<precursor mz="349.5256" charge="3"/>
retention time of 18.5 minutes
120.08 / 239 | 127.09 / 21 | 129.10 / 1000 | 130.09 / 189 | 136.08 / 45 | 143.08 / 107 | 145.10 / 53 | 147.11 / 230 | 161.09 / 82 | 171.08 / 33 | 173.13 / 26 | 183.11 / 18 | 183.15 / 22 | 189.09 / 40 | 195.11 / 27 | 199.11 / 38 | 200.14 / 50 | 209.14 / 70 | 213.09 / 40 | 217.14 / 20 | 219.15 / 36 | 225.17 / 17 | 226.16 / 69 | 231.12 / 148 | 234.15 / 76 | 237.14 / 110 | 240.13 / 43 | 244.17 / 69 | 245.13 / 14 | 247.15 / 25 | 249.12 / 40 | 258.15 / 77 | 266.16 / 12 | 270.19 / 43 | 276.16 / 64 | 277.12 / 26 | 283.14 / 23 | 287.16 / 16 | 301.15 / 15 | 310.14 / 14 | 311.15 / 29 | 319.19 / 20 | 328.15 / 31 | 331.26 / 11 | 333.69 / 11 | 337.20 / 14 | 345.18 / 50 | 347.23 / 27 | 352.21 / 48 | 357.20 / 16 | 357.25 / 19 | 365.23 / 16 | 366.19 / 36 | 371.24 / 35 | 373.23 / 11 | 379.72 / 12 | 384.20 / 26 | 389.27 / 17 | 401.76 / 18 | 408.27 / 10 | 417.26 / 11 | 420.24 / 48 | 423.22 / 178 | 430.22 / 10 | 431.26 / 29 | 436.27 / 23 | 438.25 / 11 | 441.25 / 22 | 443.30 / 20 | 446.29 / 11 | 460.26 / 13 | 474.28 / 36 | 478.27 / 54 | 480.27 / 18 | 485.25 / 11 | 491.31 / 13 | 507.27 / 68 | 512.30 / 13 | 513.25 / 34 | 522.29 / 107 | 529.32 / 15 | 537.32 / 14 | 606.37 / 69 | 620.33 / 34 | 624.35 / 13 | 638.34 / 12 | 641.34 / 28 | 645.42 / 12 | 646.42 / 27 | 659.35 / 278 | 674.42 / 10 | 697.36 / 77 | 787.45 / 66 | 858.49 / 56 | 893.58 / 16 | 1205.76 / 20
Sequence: STAKHVFEK (prob. 0.99)
Elemental formula: C47H75N13O14 | Cleavages seen: 8 of 8 | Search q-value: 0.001 | Neutral mass: 1045.555 Da | Order not fixed by the main ion series: none
Fragment annotation:
129.10: y1-H2O
659.35: y5
120.08: Imm-F
147.11: y1
130.09: y1-NH3
423.22: y3
522.29: y4
161.09: a2
258.15: y2-H2O
507.27: b5-H2O
787.45: y6
276.16: y2
858.49: y7
189.09: b2
513.25: internal HVFE
171.08: b2-H2O
641.34: y5-H2O
384.20: internal HVF
436.27: internal AKHV
480.27: y8^2
365.23: internal KHV
337.20: internal AKH
512.30: internal KHVF
624.35: b6
438.25: internal TAKH

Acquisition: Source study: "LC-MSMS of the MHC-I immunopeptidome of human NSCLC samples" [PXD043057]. The sample analysed here came from Homo sapiens. Experimental condition: material: lung tumor tissue; clinical group: non-small cell lung carcinoma; extract: MHC class I immunoprecipitation (W6/32), eluted peptides. Protease digestion: not performed. The spectra were recorded on orbitrap.